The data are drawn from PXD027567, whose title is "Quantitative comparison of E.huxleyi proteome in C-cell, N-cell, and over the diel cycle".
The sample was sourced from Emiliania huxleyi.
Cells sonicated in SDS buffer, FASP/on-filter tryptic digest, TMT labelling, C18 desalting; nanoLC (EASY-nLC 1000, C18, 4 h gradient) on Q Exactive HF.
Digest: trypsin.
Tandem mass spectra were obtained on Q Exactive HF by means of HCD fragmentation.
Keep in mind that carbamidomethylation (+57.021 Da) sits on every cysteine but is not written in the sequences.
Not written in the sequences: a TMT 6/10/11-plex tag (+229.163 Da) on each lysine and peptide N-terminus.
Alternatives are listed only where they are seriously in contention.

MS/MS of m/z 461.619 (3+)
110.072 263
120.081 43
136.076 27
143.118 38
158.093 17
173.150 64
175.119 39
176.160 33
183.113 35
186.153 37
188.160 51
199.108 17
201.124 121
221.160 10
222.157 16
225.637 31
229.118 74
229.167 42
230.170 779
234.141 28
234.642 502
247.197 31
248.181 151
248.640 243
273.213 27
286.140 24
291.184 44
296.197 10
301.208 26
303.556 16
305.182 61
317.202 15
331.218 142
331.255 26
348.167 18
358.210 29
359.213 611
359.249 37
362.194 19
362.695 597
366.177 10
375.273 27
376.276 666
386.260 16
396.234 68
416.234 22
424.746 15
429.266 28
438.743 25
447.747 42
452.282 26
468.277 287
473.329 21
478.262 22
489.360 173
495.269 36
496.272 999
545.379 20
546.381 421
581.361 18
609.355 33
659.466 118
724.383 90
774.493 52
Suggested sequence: EHIDLGLK
P(correct): 99%
Modifications: only the fixed ones | Calculated monoisotopic mass: 1381.8335 Da | Neutral mass: 1381.835 Da | Specificity: one end was not made by the enzyme | Order not fixed by the main ion series: none
Peaks accounted for: {"immonium H": 110.07, "internal ID-CO": 201.12, "internal ID": 229.12, "intact tag": 230.17, "b2²⁺": 248.64, "internal DLG": 286.14, "b3²⁺": 305.18, "a1": 331.22, "b1": 359.21, "y1-NH3": 359.25, "b4²⁺": 362.70, "internal HID": 366.18, "y1": 376.28, "b6-H2O²⁺": 438.74, "b6²⁺": 447.75, "a2": 468.28, "b2-H2O": 478.26, "y2": 489.36, "b2": 496.27, "y3": 546.38, "a3": 581.36, "b3": 609.36, "y4": 659.47, "b4": 724.38, "y5": 774.49}